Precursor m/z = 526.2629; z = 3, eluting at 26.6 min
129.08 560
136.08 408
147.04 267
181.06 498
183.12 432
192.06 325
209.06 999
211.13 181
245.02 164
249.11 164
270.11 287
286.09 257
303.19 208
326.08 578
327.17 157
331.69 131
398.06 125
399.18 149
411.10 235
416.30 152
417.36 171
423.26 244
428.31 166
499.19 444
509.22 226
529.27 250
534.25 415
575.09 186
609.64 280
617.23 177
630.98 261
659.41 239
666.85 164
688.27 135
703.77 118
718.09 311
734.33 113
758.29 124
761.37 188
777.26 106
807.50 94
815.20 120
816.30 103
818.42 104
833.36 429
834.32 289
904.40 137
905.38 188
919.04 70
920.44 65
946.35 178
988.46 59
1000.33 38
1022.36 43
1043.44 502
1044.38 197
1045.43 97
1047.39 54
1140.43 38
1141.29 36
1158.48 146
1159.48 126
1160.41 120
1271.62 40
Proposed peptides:
1. AHPLDPIDTGHFEK (99%)
Modifications: none
Molecular formula: C71H105N19O22
Calculated monoisotopic mass: 1575.7682 Da
Precursor error: -0.8 ppm
Matched intensity: 40%
Backbone bonds with an ion: 10 of 13
Residues whose order the peaks leave open: A1-H2, D8-T9, F12-E13
Matched peaks:
147.04	y(1)+
423.26	y(3)+
617.23	y(5)+
833.36	y(7)+
417.36	y(7)++
946.35	y(8)+
1043.44	y(9)+
1158.48	y(10)+
1271.62	y(11)+
209.06	b(2)+
534.25	b(5)+
509.22	b(10)++
129.08	y(1)-H2O+
1140.43	y(10)-H2O+
181.06	a(2)+
834.32	y(7)+ 13C
1044.38	y(9)+ 13C
1159.48	y(10)+ 13C

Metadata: The sample was sourced from Xenopus laevis. Sample conditions: material: egg extract; extract: biotinylated H3.3 N-terminal tail peptide pull-down, streptavidin beads. The peptides result from digestion with trypsin. Instrument = Orbitrap Fusion; fragmentation = HCD. Low-resolution MS/MS; allow 0.5 m/z on fragment masses.